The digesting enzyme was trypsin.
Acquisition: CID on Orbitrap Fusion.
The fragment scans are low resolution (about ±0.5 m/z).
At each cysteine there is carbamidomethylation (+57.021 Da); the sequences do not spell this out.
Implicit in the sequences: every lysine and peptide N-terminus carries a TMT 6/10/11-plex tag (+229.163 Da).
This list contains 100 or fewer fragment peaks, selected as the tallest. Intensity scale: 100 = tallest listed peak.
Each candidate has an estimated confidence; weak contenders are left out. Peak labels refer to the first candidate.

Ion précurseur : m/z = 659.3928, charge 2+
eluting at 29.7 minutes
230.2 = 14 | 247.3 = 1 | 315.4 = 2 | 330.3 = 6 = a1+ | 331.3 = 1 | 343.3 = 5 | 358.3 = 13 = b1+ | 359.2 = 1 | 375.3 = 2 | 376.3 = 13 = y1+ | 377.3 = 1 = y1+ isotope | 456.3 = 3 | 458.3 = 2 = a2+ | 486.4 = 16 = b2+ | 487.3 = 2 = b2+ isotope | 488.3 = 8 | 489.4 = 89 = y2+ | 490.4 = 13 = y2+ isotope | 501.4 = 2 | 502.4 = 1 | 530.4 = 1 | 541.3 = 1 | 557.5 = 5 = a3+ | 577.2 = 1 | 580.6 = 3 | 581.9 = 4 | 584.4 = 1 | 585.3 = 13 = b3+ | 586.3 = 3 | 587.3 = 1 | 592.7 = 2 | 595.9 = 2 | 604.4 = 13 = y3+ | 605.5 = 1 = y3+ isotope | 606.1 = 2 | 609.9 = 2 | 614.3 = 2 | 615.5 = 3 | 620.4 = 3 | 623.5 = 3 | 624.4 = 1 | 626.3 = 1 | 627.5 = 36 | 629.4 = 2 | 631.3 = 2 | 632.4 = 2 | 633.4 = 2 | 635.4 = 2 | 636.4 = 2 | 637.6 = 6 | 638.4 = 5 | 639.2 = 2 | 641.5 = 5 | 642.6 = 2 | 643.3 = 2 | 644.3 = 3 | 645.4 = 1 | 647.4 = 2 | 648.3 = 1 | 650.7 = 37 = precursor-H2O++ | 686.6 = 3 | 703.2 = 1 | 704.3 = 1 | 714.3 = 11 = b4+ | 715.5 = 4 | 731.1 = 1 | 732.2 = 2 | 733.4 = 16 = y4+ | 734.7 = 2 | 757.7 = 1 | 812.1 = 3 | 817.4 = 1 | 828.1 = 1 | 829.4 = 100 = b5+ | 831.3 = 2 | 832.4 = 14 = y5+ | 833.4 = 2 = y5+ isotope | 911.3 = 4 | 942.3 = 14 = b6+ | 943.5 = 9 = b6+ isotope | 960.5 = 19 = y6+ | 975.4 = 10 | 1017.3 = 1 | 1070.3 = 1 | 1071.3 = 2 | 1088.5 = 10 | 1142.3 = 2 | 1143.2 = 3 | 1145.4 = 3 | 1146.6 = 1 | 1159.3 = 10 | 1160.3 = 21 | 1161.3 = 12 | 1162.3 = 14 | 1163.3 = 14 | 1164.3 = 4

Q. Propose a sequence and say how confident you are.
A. QQVEDLK (0.99)

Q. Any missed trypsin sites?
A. There are none.